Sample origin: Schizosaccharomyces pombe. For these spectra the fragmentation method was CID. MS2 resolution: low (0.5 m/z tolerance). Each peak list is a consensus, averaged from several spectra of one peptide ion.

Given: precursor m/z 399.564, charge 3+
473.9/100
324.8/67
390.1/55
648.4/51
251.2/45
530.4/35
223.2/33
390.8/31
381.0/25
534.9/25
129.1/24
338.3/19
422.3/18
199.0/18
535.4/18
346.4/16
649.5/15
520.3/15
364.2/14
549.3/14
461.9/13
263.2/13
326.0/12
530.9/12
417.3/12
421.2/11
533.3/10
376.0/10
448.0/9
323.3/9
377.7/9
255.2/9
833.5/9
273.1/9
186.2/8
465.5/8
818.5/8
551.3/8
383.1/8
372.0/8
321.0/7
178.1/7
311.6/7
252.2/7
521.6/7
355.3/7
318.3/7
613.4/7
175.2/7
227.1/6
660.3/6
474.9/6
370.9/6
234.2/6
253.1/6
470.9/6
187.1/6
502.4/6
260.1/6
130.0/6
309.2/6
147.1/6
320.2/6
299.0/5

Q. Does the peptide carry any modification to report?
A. No, none.

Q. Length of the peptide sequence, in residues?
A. Residues: 10.

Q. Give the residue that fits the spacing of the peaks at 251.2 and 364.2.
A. The difference is 113.0, which corresponds to leucine or isoleucine (L/I), residue mass 113.1.

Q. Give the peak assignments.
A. y1-H2O 129.1; y1 147.1; a2 223.2; b2 251.2; y5 2+ 324.8; b3 364.2; y7 2+ 417.3; b4 421.2; y3 422.3; b8 2+ 461.9; y8 2+ 473.9; y9 2+ 530.4; y4-H2O 533.3; b5 549.3; y4 551.3; y5 648.4; y5 isotope 649.5; y7 833.5

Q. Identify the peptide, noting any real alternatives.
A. HIIGKPEFQK
Reliability: 0.99

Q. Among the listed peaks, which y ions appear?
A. y1, y3, y4, y5, y7, y8 and y9.

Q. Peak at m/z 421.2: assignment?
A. That's b4 at m/z 421.2, in other words the first 4 residues (HIIG), charge 1+.

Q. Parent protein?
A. Putative 2-hydroxyacid dehydrogenase UNK4.10 (SPAC2E11.10, O14075), residues 225 to 234.